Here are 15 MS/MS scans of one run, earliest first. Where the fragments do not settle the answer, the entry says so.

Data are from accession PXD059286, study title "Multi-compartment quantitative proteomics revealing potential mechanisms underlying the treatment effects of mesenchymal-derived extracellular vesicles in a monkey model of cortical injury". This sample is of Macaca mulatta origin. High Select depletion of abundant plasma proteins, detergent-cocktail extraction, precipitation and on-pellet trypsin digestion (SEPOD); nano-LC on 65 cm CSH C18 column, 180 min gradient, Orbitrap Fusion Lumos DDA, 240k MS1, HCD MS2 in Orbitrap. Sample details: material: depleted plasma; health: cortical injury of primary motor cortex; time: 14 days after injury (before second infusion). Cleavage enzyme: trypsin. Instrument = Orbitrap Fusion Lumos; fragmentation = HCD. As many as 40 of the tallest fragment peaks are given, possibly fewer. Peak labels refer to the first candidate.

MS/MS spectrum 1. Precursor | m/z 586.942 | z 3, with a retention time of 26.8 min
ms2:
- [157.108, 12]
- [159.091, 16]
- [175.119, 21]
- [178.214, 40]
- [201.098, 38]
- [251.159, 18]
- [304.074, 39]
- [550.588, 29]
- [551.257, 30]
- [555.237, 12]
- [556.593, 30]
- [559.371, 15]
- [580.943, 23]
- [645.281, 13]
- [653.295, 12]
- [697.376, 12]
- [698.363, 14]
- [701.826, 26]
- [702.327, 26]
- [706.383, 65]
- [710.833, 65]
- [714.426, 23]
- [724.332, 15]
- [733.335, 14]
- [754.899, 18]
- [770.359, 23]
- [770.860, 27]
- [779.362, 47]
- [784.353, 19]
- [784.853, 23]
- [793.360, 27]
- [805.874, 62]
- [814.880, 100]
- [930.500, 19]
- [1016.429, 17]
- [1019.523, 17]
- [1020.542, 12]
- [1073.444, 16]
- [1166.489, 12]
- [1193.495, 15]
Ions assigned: 157.108 -> y1-H2O; 175.119 -> y1; 580.943 -> precursor-H2O^3; 724.332 -> b13^2; 770.860 -> y13^2; 784.353 -> b14-NH3^2; 784.853 -> b14-NH3^2 M+1
Putative peptide: FALVREDGGGHRVHR with an iron(III) ion in place of three protons (+52.911 Da); the site is not settled - tentative

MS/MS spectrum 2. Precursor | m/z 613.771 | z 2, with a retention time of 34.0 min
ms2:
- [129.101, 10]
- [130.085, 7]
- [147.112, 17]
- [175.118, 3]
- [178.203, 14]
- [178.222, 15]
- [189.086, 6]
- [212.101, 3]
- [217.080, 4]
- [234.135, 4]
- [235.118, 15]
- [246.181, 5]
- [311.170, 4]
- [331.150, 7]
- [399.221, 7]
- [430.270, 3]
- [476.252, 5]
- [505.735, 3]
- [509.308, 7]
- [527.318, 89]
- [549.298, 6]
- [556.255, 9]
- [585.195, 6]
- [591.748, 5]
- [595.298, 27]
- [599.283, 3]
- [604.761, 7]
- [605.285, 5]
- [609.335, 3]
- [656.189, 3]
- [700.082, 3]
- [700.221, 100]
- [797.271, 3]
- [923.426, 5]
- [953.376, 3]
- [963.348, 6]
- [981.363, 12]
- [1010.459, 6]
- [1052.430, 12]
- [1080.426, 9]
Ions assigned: 129.101 -> y1-H2O; 130.085 -> y1-NH3; 147.112 -> y1; 189.086 -> a2; 217.080 -> b2; 246.181 -> y2; 430.270 -> y4; 505.735 -> y9^2; 509.308 -> y5-H2O; 527.318 -> y5; 556.255 -> y10^2; 604.761 -> precursor-H2O^2; 700.221 -> b6; 797.271 -> b7; 923.426 -> y8; 963.348 -> b9-H2O; 981.363 -> b9; 1010.459 -> y9; 1052.430 -> a10; 1080.426 -> b10
Putative peptide: DTSC[Carbamidomethyl]VDPPSVK + a sodium ion in place of a proton (+21.982 Da) (site open) - fairly confident

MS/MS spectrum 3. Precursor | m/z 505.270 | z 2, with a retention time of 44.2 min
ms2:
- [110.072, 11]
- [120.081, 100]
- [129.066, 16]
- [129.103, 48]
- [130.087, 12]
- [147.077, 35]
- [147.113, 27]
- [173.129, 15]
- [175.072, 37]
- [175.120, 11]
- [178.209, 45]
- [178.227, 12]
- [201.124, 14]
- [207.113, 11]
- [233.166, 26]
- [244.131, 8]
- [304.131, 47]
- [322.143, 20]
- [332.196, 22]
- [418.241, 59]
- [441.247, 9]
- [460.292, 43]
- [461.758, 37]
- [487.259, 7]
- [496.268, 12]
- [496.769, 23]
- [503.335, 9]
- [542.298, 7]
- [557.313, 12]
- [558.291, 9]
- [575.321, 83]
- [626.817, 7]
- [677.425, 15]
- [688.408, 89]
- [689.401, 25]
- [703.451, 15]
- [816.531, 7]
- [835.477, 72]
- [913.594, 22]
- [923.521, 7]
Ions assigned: 120.081 -> F immonium; 129.103 -> y1-H2O; 130.087 -> y1-NH3; 147.077 -> a2; 147.113 -> y1; 175.072 -> b2; 244.131 -> int(DK); 304.131 -> b3-H2O; 322.143 -> b3; 332.196 -> y3; 418.241 -> y7^2; 460.292 -> y4; 461.758 -> y8^2; 496.268 -> precursor-H2O^2; 557.313 -> y5-H2O; 558.291 -> y5-NH3; 575.321 -> y5; 688.408 -> y6; 835.477 -> y7
Putative peptide: SSFIDKGQK - confident

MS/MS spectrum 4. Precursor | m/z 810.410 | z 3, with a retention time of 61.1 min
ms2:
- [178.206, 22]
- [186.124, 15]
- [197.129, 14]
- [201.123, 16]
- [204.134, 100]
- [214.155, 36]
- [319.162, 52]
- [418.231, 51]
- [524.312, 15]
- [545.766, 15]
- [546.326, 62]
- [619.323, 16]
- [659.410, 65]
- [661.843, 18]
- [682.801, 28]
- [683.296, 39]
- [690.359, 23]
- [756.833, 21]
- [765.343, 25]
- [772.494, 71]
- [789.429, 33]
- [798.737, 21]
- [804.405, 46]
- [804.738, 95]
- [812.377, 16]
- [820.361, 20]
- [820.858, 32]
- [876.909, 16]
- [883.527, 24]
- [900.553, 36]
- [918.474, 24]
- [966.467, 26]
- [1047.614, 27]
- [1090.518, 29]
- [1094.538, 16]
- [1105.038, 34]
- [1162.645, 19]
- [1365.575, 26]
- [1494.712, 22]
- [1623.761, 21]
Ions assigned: 186.124 -> y2-H2O; 204.134 -> y2; 214.155 -> a2; 319.162 -> y3; 418.231 -> y4; 524.312 -> y9^2; 545.766 -> b10-NH3^2; 546.326 -> y5; 619.323 -> b5-NH3; 659.410 -> y6; 661.843 -> y11^2; 682.801 -> b12-H2O^2; 683.296 -> b12-NH3^2; 690.359 -> b6-NH3; 756.833 -> b13-NH3^2; 765.343 -> b13^2; 772.494 -> y7; 789.429 -> b7-NH3; 804.405 -> precursor-H2O^3; 804.738 -> precursor-NH3^3; 820.361 -> b14-H2O^2; 820.858 -> b14-NH3^2; 876.909 -> b15-H2O^2; 883.527 -> y8-NH3; 900.553 -> y8; 918.474 -> b8-NH3; 1047.614 -> y9; 1090.518 -> b10-NH3; 1094.538 -> y19^2; 1105.038 -> b19-NH3^2; 1162.645 -> y10; 1365.575 -> b12-NH3; 1494.712 -> y13; 1623.761 -> y14
Putative peptide: QLKEHAVEGDC[Carbamidomethyl]DFQLLKVN[Deamidated]GK - confident

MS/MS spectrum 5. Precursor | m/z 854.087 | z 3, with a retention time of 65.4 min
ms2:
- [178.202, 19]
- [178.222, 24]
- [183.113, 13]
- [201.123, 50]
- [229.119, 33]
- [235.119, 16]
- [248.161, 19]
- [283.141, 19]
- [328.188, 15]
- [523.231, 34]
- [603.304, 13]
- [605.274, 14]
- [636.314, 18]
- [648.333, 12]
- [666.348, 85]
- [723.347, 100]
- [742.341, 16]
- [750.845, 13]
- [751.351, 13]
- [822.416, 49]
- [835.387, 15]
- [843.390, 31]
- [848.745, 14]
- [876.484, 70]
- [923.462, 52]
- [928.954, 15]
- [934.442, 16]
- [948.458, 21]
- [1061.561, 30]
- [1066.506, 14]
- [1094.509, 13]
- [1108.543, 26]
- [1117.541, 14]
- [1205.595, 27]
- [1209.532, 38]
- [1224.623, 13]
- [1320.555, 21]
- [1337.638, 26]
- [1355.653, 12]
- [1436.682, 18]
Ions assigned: 201.123 -> a2; 229.119 -> b2; 235.119 -> int(PH); 283.141 -> int(PGQ); 328.188 -> b3; 523.231 -> y4; 603.304 -> y11^2; 636.314 -> y5; 723.347 -> y6; 822.416 -> y7; 923.462 -> y8; 928.954 -> y18^2; 1108.543 -> y10; 1205.595 -> y11; 1337.638 -> b13-H2O; 1355.653 -> b13; 1436.682 -> y14
Putative peptide: EVVFTQPHSVSGSPGQTVSISC[Carbamidomethyl]TR - tentative

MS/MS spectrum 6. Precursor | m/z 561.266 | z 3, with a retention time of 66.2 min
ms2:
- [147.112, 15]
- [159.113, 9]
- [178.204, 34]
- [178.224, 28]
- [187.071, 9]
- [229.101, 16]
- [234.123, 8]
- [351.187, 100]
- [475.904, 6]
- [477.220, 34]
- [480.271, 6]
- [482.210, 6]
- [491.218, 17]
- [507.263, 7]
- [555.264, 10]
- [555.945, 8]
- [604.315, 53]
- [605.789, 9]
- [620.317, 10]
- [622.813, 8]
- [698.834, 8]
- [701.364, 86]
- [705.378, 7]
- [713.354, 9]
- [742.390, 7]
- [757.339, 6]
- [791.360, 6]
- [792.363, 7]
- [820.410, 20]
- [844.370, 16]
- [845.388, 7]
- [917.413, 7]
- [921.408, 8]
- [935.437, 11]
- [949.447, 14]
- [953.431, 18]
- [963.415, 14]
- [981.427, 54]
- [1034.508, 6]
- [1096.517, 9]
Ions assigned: 147.112 -> y1; 187.071 -> int(GE); 229.101 -> a2; 351.187 -> y6^2; 475.904 -> y12^3; 482.210 -> b8-H2O^2; 491.218 -> b8^2; 507.263 -> y4; 555.264 -> precursor-H2O^3; 604.315 -> y5; 620.317 -> y10^2; 701.364 -> y6; 713.354 -> y12^2; 757.339 -> b6; 820.410 -> y7-H2O; 844.370 -> b7; 953.431 -> a8; 963.415 -> b8-H2O; 981.427 -> b8
Putative peptide: C[Pyro-carbamidomethyl]LGEKWSHPPSC[Carbamidomethyl]IK - leaning

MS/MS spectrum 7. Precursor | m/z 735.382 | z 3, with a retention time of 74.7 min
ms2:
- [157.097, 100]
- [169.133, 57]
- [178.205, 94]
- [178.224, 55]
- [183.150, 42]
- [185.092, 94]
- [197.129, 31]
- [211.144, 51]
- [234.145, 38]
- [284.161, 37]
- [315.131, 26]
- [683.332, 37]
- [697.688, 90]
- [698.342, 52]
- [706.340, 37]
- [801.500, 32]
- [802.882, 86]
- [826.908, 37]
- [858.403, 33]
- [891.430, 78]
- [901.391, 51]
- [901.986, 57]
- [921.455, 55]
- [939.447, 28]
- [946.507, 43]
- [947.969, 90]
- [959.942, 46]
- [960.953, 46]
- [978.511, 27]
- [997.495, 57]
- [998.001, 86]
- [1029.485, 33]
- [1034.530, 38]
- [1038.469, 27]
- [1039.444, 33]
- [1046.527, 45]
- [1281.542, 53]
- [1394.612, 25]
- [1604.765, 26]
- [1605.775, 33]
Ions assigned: 183.150 -> a2; 211.144 -> b2; 697.688 -> y17^3; 826.908 -> y13^2; 891.430 -> y14^2; 921.455 -> b15-NH3^2; 939.447 -> y15-NH3^2; 947.969 -> y15^2; 997.495 -> y16^2; 998.001 -> y16^2 M+1
Putative peptide: LPVIEN[Ammonia-loss]KVC[Carbamidomethyl]NRYEFLNGR - doubtful; or LPVIENKVC[Carbamidomethyl]N[Ammonia-loss]RYEFLNGR - doubtful; or LPVIENKVC[Carbamidomethyl]NRYEFLN[Ammonia-loss]GR - doubtful
These differ only in where the modification sits.

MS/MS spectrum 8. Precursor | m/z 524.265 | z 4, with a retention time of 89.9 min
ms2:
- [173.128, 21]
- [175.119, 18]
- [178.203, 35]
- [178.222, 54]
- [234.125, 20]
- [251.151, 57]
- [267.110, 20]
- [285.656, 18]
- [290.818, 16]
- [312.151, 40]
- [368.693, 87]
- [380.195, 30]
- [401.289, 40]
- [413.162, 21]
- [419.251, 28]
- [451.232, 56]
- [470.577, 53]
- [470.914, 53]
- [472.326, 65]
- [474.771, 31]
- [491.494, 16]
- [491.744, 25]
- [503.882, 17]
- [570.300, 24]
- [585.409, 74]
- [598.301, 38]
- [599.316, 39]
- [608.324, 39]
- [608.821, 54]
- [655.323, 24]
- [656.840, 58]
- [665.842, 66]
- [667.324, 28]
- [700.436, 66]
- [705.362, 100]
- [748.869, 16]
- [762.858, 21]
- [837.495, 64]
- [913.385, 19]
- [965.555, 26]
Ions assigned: 175.119 -> y1; 251.151 -> b2; 267.110 -> int(HE); 380.195 -> b3; 401.289 -> y3; 419.251 -> y7^2; 451.232 -> b4; 470.577 -> y12^3; 470.914 -> y12^3 M+1; 472.326 -> y4; 474.771 -> y8-NH3^2; 503.882 -> b13^3; 570.300 -> a5; 585.409 -> y5; 598.301 -> b5; 599.316 -> y10-H2O^2; 608.324 -> y10^2; 608.821 -> y10^2 M+1; 656.840 -> y11^2; 667.324 -> b6-H2O; 700.436 -> y6; 705.362 -> y12^2; 748.869 -> y13^2; 837.495 -> y7; 965.555 -> y8
Putative peptide: LHEAFSPD[Dehydrated]SYQHDLALLR - tentative; or LHEAFSPDS[Dehydrated]YQHDLALLR - doubtful; or LHEAFS[Dehydrated]PDSYQHDLALLR - doubtful
These differ only in where the modification sits.

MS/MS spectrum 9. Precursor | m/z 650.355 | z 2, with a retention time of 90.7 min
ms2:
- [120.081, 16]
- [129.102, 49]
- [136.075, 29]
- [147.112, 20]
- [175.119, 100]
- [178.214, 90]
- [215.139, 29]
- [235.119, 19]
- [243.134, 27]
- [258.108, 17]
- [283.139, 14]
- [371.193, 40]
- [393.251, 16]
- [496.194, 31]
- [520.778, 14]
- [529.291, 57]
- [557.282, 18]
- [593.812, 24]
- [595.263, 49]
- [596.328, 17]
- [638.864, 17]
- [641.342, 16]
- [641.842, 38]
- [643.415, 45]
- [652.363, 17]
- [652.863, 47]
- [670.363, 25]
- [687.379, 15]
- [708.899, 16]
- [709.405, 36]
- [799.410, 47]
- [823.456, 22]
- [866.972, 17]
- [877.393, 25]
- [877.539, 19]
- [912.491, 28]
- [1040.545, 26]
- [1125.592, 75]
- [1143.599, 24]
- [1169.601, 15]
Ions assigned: 175.119 -> y1; 215.139 -> a2; 243.134 -> b2; 258.108 -> int(EQ); 371.193 -> b3; 520.778 -> y8-NH3^2; 529.291 -> y8^2; 557.282 -> y4-NH3; 593.812 -> y9^2; 641.842 -> precursor-NH3^2; 670.363 -> y5-NH3; 799.410 -> y6-NH3; 912.491 -> y7-NH3; 1040.545 -> y8-NH3; 1125.592 -> b9; 1169.601 -> y9-NH3
Putative peptide: IEQLELQRDR - confident

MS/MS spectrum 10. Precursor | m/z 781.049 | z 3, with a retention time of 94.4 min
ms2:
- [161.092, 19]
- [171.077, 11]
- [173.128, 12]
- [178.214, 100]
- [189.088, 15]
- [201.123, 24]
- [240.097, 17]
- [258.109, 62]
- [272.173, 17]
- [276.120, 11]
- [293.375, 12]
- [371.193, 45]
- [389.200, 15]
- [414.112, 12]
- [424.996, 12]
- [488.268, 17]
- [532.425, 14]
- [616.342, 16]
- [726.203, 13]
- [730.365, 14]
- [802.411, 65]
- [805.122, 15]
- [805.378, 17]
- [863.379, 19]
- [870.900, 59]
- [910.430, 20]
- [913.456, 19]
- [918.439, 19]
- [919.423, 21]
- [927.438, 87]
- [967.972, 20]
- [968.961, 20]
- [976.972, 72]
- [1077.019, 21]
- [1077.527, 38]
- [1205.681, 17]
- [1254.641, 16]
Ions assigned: 161.092 -> a2; 171.077 -> b2-H2O; 173.128 -> int(SI-CO); 189.088 -> b2; 201.123 -> int(SI); 258.109 -> b3-H2O; 276.120 -> b3; 371.193 -> b4-H2O; 389.200 -> b4; 488.268 -> b5; 616.342 -> y5; 802.411 -> y7; 805.378 -> y15^2; 870.900 -> y16^2; 918.439 -> y17-H2O^2; 927.438 -> y17^2; 967.972 -> y18-H2O^2; 976.972 -> y18^2; 1077.019 -> y20^2; 1077.527 -> y20^2 M+1
Putative peptide: STSIVIMLTDGDANVGESRPEK plus a sodium ion in place of a proton (+21.982 Da), site not determined - tentative

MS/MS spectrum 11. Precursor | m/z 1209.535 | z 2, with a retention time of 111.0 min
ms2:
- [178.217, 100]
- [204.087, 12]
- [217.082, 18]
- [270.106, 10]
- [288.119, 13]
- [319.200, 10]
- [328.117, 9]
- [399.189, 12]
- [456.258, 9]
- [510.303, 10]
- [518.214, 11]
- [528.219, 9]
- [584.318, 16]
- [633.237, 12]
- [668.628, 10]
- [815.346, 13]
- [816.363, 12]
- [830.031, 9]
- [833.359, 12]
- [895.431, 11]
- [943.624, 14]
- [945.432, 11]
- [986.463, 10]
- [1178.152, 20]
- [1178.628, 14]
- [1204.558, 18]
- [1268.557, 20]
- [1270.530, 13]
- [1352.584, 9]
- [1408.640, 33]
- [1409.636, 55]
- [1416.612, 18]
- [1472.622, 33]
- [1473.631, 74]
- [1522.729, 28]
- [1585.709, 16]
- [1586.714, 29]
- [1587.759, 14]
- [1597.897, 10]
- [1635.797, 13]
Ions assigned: 217.082 -> b2; 270.106 -> b3-H2O; 288.119 -> b3; 319.200 -> y3; 456.258 -> y4; 584.318 -> y5; 633.237 -> b6; 815.346 -> b8-H2O; 833.359 -> b8; 1268.557 -> y10; 1408.640 -> y12-CH4SO; 1409.636 -> y12-CH4SO M+1; 1472.622 -> y12; 1585.709 -> y13; 1586.714 -> y13 M+1
Putative peptide: SEAEDTSLLGFM[Oxidation]QDYMQHATK - tentative; or SEAEDTSLLGFMQDYM[Oxidation]QHATK - tentative
These differ only in where the modification sits.

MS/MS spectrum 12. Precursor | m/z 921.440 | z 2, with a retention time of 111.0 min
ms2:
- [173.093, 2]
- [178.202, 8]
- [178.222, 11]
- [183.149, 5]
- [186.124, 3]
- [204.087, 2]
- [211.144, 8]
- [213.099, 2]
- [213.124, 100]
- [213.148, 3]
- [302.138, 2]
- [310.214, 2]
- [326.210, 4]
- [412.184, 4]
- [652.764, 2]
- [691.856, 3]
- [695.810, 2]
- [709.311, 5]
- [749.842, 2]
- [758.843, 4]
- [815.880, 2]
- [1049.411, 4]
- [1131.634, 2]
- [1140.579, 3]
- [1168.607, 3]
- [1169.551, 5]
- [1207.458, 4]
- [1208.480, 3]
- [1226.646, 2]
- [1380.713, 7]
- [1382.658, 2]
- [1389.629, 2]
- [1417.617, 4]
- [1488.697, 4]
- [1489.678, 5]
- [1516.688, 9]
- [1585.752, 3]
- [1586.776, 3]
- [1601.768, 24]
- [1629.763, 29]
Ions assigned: 173.093 -> b2; 183.149 -> int(PL-CO); 211.144 -> int(PL); 213.124 -> y2; 302.138 -> b3; 310.214 -> int(PLV); 326.210 -> y3; 1049.411 -> b10; 1207.458 -> b12; 1226.646 -> y12; 1380.713 -> y14; 1417.617 -> b14; 1516.688 -> b15; 1601.768 -> a16; 1629.763 -> b16
Putative peptide: TAEC[Carbamidomethyl]PGPAQDASPLVLPP with a sodium ion in place of a proton (+21.982 Da) (unlocalised) - fairly confident

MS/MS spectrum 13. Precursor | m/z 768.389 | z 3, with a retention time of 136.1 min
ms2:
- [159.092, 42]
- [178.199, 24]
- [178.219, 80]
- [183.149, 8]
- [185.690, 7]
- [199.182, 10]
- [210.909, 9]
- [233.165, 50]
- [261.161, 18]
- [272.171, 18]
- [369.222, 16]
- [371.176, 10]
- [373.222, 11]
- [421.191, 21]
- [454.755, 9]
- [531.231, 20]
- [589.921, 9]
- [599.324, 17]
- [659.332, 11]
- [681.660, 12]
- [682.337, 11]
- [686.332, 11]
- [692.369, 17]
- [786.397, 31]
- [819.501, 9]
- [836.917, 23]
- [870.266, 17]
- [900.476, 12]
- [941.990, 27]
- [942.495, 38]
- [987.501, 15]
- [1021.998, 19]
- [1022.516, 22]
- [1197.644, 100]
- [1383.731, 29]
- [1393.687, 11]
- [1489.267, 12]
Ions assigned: 159.092 -> W immonium; 233.165 -> a2; 261.161 -> b2; 272.171 -> y2; 371.176 -> int(IC[Carbamidomethyl]P); 373.222 -> y3; 421.191 -> b3; 599.324 -> y10^2; 686.332 -> int(PLTGMW); 692.369 -> y11^2; 786.397 -> y13^2; 836.917 -> y14^2; 941.990 -> y16^2; 942.495 -> y16^2 M+1; 1021.998 -> y17^2; 1197.644 -> y10; 1383.731 -> y11
Putative peptide: FIC[Carbamidomethyl]PLTGMWP[Oxidation]INT[Dehydrated]LKC[Carbamidomethyl]TPR - doubtful; or FIC[Carbamidomethyl]PLTGMWPINT[Dehydrated]LKC[Carbamidomethyl]TP[Oxidation]R - doubtful
These differ only in where the modification sits.

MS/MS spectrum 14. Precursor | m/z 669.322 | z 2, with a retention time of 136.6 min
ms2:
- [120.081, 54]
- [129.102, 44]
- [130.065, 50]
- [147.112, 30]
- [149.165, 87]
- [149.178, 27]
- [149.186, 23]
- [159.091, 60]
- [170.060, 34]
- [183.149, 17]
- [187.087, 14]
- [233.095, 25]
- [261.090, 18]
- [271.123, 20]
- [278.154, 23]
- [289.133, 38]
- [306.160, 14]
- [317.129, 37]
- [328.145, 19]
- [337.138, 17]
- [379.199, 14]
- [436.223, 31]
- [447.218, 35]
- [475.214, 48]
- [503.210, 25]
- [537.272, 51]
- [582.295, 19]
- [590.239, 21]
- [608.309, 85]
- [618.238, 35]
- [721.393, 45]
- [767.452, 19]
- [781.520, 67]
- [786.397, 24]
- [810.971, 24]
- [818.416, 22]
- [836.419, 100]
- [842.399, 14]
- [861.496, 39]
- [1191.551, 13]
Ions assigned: 120.081 -> F immonium; 129.102 -> y1-H2O; 147.112 -> y1; 159.091 -> W immonium; 278.154 -> y2; 306.160 -> a2; 379.199 -> y3; 436.223 -> y4; 537.272 -> y5; 608.309 -> y6; 721.393 -> y7; 818.416 -> y8
Putative peptide: WFWD[Dehydrated]LATGTMK - fairly confident

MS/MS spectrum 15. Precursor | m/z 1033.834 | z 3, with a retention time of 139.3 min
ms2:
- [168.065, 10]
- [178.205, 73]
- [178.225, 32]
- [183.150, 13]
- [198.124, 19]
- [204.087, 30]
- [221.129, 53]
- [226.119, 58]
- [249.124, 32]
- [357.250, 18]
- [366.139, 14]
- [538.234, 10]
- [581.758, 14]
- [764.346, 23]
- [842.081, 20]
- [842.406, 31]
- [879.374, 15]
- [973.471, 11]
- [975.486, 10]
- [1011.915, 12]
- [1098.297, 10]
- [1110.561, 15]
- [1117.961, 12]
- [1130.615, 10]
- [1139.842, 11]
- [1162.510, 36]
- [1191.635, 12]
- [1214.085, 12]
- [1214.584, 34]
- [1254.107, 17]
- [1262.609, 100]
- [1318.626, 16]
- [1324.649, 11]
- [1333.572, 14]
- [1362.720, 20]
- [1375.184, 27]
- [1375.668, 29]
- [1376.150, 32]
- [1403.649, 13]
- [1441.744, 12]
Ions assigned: 221.129 -> a2; 249.124 -> b2; 357.250 -> y3; 581.758 -> y9^2; 764.346 -> y6; 879.374 -> y7; 1110.561 -> b19^2; 1162.510 -> y9; 1214.085 -> y20^2; 1214.584 -> y20^2 M+1; 1254.107 -> y21-NH3^2; 1262.609 -> y21^2; 1333.572 -> y11; 1375.184 -> y23^2
Putative peptide: TFTPQPPGLERLWLEGNPWDC[Carbamidomethyl]SC[Carbamidomethyl]PLK with an M+1 precursor - fairly confident